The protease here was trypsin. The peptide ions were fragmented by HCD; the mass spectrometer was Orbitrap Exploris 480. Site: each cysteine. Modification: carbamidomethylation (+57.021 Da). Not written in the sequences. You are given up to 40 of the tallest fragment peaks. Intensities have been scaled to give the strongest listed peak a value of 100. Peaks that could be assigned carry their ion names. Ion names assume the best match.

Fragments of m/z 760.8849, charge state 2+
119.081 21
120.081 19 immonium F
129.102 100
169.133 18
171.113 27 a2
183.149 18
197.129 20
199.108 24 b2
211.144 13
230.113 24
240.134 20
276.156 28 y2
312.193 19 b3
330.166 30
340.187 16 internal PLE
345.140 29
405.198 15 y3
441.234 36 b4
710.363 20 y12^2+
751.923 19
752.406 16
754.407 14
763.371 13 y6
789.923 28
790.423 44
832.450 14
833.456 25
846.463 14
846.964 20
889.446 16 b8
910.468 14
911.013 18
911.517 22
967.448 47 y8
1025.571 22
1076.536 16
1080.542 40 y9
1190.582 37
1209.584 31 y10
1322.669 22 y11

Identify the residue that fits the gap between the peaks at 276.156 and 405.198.
The peaks are 129.042 apart, matching glutamate (E) with residue mass 129.043.

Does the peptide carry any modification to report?
No, none.

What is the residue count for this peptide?
13 residues.

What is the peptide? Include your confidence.
- TPLELGFMQVEKE | firm

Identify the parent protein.
Transcription termination/antitermination protein NusG (nusG, Q8A464, Bacteroides thetaiotaomicron), residues 168 to 180 (shared; other genes: 2).

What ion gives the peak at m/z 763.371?
At m/z 763.371 the ion is y6, which denotes the last 6 residues (MQVEKE), charge 1+.

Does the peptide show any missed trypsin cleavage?
1, after K12.

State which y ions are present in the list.
y2, y3, y6, y8, y9, y10, y11 and y12.